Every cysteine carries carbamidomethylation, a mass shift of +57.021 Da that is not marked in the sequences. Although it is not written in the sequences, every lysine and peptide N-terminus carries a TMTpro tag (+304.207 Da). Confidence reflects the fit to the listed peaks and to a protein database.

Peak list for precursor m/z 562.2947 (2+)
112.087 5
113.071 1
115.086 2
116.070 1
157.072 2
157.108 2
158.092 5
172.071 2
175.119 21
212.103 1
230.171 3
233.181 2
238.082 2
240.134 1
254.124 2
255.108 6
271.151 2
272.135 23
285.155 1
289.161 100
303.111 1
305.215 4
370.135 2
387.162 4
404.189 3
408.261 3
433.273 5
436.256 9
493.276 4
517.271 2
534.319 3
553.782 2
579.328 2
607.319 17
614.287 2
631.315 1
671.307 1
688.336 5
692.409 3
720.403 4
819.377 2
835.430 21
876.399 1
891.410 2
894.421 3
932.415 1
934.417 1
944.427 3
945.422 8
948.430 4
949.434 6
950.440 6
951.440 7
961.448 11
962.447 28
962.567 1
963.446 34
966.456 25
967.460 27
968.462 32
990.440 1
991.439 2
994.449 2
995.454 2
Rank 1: MGNLDNR
How sure: confident
Formula: C39[13C]7H79N13[15N]2O15S
Calculated monoisotopic mass: 1122.5776 Da
Mass error: -2.5 ppm
Intensity explained: 50%
Backbone bonds with an ion: 6 of 6
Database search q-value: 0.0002
Organism: Homo sapiens
Neutral mass: 1122.575 Da
Ion assignments: 289.161 (y2), 272.135 (y2-NH3), 835.430 (b5), 175.119 (y1), 607.319 (b3), 436.256 (b1), 112.087 (Imm-R-NH3), 158.092 (y1-NH3), 688.336 (y6), 493.276 (b2), 720.403 (b4), 305.215 (cleaved tag), 387.162 (y3-NH3), 692.409 (a4), 408.261 (a1), 404.189 (y3), 614.287 (y5-NH3), 517.271 (y4), 172.071 (internal GN), 553.782 (precursor-NH3^2+), 271.151 (y2-H2O), 157.108 (y1-H2O), 579.328 (a3), 631.315 (y5), 671.307 (y6-NH3), 285.155 (internal GNL)

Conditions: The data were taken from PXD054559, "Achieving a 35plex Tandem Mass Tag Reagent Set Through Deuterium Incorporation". The analysed material came from Homo sapiens. Cell lysis in 8 M urea/EPPS, reduction (TCEP), alkylation (iodoacetamide), chloroform-methanol precipitation, Lys-C/trypsin digestion, TMTpro/TMTproD labelling with bridge channel, pooling, Sep-Pak desalting; Orbitrap Exploris 480 / Eclipse LC-MS/MS. Sample details: material: cells. Peptides were generated by digestion with trypsin. The data were collected using HCD fragmentation.